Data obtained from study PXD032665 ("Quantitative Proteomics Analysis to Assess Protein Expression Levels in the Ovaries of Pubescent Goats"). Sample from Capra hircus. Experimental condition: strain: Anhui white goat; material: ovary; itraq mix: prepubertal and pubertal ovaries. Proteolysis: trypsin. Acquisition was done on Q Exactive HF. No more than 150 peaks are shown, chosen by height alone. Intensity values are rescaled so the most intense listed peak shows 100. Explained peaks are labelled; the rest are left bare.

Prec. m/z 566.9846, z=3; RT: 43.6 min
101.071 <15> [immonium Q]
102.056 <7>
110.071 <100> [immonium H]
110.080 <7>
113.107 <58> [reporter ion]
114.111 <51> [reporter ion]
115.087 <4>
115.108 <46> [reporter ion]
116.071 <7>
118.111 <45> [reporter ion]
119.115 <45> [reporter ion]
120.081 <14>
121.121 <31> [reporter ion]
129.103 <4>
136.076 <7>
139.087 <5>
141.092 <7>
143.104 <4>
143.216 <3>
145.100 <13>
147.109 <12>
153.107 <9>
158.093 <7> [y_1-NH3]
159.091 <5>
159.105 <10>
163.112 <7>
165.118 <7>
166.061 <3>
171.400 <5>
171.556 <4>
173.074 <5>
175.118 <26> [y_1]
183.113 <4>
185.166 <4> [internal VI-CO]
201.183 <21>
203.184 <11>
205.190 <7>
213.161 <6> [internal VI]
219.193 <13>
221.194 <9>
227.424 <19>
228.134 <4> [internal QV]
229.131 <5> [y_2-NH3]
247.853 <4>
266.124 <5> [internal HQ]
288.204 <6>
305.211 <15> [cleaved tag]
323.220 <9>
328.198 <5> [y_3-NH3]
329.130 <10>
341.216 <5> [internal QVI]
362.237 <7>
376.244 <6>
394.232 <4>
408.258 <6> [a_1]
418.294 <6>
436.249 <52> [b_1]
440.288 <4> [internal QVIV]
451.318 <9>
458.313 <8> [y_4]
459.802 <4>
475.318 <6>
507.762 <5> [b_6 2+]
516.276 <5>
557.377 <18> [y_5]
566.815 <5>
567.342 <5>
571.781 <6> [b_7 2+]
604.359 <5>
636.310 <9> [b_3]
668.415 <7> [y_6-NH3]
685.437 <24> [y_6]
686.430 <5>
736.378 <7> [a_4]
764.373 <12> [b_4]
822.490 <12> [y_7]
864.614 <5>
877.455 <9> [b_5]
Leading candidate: [+304.2054]-MPCQLHQVIVAR
Confidence: high, 99%
Runners-up: n/a
Modified residues: an iTRAQ 8-plex tag on the N-terminus
Chemical formula: C67[13C]7H127N22[15N]O18S2
Theoretical neutral mass: 1697.9376 Da
Explained intensity: 66%
Bond coverage: 8 of 11
Stretches of unproven order: P2-C3, I9-A11